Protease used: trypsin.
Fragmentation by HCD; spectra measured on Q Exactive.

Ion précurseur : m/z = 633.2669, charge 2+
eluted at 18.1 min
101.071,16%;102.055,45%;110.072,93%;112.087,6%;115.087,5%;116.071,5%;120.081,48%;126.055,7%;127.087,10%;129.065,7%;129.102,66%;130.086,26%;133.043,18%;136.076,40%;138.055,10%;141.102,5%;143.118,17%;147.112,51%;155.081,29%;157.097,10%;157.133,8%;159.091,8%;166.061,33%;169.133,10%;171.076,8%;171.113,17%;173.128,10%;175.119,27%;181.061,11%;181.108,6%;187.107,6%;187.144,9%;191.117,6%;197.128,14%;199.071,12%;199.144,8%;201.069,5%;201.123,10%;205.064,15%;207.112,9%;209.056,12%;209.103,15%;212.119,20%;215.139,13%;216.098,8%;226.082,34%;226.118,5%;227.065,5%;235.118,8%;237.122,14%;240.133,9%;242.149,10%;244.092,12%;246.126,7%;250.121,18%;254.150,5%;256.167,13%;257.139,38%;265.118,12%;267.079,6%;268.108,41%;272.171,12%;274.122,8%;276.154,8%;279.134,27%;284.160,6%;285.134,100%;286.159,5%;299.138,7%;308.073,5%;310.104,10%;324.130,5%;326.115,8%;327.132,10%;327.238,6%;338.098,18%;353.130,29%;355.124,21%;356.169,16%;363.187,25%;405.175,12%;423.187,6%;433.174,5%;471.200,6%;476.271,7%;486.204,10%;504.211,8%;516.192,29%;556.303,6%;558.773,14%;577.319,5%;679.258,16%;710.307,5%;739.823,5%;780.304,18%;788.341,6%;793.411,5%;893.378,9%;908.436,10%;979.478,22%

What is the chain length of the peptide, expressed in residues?
It contains 10 residues.

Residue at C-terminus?
That is lysine (K).

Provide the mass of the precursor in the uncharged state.
Neutral mass: 1264.519 Da; formula: (m/z − 1.00728) × 2.

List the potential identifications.
ENELTYYCCK
Conf.: 99%

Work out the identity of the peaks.
- 129.102: y1-H2O
- 147.112: y1
- 102.055: a1
- 136.076: immonium Y
- 226.082: b2-H2O
- 353.130: y3
- 516.192: y4
- 130.086: y1-NH3
- 355.124: b3-H2O
- 780.304: y6
- 250.121: y2
- 679.258: y5
- 244.092: b2
- 216.098: a2
- 227.065: b2-NH3

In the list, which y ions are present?
y1, y2, y3, y4, y5 and y6.

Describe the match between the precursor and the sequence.
The error is +7.0 ppm relative to the theoretical m/z of 633.2625.

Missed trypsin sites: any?
Missed sites: 0.

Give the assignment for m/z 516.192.
At m/z 516.192 the ion is y4, which denotes the last 4 residues (YCCK), charge 1+.